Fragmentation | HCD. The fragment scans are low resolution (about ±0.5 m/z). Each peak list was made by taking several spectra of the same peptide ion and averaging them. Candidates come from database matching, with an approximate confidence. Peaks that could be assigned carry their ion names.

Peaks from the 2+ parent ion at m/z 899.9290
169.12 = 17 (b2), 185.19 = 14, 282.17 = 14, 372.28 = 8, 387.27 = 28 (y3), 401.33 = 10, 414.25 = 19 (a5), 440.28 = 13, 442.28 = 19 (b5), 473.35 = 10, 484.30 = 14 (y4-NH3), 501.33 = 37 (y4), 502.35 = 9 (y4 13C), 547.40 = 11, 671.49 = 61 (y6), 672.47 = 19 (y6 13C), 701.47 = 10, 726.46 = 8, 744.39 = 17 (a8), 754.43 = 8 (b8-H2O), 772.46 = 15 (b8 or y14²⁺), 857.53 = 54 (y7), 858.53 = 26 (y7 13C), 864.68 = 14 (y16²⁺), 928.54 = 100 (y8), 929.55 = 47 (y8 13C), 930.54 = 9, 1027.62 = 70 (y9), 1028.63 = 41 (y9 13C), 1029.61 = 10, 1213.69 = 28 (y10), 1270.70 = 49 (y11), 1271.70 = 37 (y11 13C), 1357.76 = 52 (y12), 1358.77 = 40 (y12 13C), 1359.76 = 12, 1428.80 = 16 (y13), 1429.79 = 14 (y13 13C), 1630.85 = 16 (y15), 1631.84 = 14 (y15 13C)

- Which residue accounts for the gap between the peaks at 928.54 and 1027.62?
  The distance between the peaks is 99.08, which fits the residue mass of valine (V), 99.07.

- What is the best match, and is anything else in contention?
  APSDASGWVAWGINPDR
Certainty: 0.99